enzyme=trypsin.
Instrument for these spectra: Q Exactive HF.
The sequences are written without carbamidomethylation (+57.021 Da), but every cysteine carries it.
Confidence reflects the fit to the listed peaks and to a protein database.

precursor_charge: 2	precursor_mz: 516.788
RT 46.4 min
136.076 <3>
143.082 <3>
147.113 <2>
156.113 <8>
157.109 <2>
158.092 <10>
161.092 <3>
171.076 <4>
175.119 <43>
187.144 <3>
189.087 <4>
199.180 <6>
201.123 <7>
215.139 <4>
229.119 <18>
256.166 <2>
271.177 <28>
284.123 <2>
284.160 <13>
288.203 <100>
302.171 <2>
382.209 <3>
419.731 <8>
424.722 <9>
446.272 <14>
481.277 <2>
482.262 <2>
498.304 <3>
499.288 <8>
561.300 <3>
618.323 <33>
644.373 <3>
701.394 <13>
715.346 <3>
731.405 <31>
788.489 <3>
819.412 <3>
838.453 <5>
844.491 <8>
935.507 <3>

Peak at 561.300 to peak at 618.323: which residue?
Between the peaks lies a gap of 57.023, matching glycine (G), for which the residue mass is 57.021.

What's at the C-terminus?
Arginine, symbol R.

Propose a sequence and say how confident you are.
* STIIGDTVAR (99%)

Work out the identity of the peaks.
175.119 -> y1 +R, 446.272 -> y4 +TVA, 561.300 -> y5 +D, 618.323 -> y6 +G, 731.405 -> y7 +I, 844.491 -> y8 +I, 189.087 -> b2 +ST, 302.171 -> b3 +I, 157.109 -> y1-H2O, 158.092 -> y1-NH3, 171.076 -> b2-H2O, 284.160 -> b3-H2O, 161.092 -> a2

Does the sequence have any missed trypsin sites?
None were missed.